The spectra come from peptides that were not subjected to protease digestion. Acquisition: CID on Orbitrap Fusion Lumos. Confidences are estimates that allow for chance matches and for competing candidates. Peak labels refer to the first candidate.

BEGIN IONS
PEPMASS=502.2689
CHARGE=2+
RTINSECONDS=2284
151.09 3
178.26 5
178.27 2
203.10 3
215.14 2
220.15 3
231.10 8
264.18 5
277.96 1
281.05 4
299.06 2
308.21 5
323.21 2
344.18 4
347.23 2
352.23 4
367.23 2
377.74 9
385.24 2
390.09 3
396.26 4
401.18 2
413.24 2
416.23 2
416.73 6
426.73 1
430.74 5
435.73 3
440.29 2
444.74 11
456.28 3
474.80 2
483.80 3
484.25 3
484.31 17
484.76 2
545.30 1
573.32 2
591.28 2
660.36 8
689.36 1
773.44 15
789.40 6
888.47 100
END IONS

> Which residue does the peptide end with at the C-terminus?
Residue: proline (P).

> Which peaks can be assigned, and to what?
215.14 is y2+; 573.32 is y5+; 773.44 is y7+; 231.10 is b2+; 344.18 is b3+; 660.36 is b6+; 789.40 is b7+; 888.47 is b8+; 444.74 is b8++; 435.73 is b8-H2O++; 203.10 is a2+

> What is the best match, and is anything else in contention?
TEISTKEVP
Confidence: 0.99
Other possibilities: none in contention

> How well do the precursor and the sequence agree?
Using the theoretical m/z of 502.2689, one obtains an error of -0.1 ppm.

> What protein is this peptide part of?
Band 4.1-like protein 2 (EPB41L2, O43491), residues 887 to 895.

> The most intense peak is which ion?
The ion observed at m/z 888.47 is b8+. It represents the first 8 residues (TEISTKEV), charge 1+.